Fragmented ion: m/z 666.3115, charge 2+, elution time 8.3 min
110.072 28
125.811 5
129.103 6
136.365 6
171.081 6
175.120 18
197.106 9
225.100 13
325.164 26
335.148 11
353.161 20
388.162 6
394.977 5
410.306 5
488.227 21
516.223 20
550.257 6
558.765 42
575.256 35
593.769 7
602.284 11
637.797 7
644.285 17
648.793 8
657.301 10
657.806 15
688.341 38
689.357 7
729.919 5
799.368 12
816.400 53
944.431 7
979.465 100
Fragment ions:
175.120: y1 +R
575.256: y5
688.341: y6 +L
816.400: y7 +Q
979.465: y8 +Y
558.765: y9^2 +H
602.284: y10^2 +S
637.797: y11^2 +A
353.161: b4
516.223: b5 +Y
644.285: b6 +Q
799.368: y7-NH3
550.257: y9-NH3^2
593.769: y10-NH3^2
335.148: b4-H2O
325.164: a4
488.227: a5
657.301: precursor-H2O^2
657.806: precursor-NH3^2
197.106: int SH-CO
225.100: int SH
388.162: int SHY
110.072: Imm-H
Best candidate: GASHYQLGNNDR
ID confidence: 0.99
Error: +5.3 ppm | Intensity explained: 90% | Bond coverage: 8 of 11 | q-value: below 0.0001 | Measured neutral mass: 1330.608 Da | Residues whose order the peaks leave open: G8-D11

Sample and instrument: Mid-exponential cells pelleted, sonicated, reduced (DTT), urea-denatured, acrylamide-alkylated, protein aggregation capture on magnetic beads, on-bead trypsin digestion, C8 cleanup; label-free nLC-MS/MS on Orbitrap Exploris 480. Recorded for this sample: material: cells; genotype: wild type; treatment: electron donor: ethanol; dose: 20 mM; medium: sulfate basal medium with cobalt and vitamin B12; time: mid-exponential phase. Peptides were produced with trypsin as the protease. For these measurements the instrument was Orbitrap Exploris 480 and fragmentation was done by HCD.